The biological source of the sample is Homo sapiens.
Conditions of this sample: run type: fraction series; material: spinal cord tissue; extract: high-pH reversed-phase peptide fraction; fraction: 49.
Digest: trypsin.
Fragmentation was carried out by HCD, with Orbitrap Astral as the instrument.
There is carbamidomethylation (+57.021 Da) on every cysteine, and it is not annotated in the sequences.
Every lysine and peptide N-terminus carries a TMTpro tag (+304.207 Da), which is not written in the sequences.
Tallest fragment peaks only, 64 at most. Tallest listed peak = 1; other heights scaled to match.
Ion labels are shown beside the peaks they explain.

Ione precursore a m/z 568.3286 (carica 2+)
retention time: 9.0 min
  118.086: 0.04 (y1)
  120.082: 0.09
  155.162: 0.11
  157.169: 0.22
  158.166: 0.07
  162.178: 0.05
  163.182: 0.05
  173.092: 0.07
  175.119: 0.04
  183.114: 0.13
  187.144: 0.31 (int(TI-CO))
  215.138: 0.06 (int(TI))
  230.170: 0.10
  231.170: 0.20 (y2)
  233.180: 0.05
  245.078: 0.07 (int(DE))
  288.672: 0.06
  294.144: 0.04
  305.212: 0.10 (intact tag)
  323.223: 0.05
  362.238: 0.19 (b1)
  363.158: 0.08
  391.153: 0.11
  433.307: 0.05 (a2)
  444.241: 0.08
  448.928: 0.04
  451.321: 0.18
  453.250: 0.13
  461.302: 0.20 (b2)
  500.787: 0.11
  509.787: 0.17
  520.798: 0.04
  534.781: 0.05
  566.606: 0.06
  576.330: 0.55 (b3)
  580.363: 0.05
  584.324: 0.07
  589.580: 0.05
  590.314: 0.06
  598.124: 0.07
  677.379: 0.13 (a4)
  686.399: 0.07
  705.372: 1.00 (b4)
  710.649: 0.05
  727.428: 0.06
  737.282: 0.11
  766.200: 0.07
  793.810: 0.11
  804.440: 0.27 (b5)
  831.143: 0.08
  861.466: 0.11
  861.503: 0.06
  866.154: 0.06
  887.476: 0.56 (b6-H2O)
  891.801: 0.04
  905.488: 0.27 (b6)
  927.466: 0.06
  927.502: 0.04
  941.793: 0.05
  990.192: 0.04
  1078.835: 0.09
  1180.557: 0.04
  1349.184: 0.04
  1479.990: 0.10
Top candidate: GVDEVTIV
Confidence: 99%
PTMs: only the fixed ones
Formula: C44[13C]7H87N9[15N]2O17
Monoisotopic mass: 1134.6457 Da
Backbone bonds with an ion: 7 of 7
Precursor neutral mass: 1134.643 Da